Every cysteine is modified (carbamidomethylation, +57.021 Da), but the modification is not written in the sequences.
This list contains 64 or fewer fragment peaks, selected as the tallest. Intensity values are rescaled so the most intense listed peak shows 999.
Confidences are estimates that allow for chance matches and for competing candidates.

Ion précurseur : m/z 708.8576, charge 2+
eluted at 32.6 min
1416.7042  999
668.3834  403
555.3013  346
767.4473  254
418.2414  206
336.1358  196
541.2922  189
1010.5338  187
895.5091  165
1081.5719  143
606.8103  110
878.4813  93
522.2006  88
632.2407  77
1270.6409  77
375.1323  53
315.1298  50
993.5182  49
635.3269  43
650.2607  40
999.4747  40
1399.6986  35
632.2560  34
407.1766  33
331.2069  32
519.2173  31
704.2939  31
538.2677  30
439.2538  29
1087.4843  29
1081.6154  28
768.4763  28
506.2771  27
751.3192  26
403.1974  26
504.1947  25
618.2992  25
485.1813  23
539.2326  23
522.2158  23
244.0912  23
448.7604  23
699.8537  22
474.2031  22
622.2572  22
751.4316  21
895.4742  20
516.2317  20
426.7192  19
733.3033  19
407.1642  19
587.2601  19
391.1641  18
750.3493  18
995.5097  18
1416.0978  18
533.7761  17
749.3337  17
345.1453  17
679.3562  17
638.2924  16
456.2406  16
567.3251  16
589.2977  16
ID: FGMADQVLHSGVR [high, 99%]
Mods: none; Formula: C61H97N19O18S; Monoisotopic mass: 1415.6980 Da; Error: +1.9 ppm; Protein: Cell division protein FtsZ (ftsZ, B8H080); Protein's organism: Caulobacter vibrioides; Termini: one end was not made by the enzyme; Stretches of unproven order: G11-R13
Assignments: {"internal-DQ": 244.0912, "internal-ADQ": 315.1298, "y3": 331.2069, "b3": 336.1358, "internal-GMAD": 375.1323, "b4": 407.1766, "y4": 418.2414, "y8-H2O^2+": 439.2538, "b5-H2O": 504.1947, "b5": 522.2006, "y5-NH3": 538.2677, "y10^2+": 541.2922, "y5": 555.3013, "y11^2+": 606.8103, "b6-H2O": 632.2560, "y12^2+": 635.3269, "b6": 650.2607, "y6": 668.3834, "precursor-H2O^2+": 699.8537, "b7": 749.3337, "y7": 767.4473, "y8-NH3": 878.4813, "y8": 895.5091, "y9-NH3": 993.5182, "b9": 999.4747, "y9": 1010.5338, "y10": 1081.5719, "precursor": 1416.7042}

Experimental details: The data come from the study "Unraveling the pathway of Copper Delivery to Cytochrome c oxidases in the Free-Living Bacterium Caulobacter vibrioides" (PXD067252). The sample originates from Caulobacter vibrioides NA1000. The sample: strain: NA1000; material: whole cells. Protease used: trypsin. These spectra were measured on timsTOF Pro.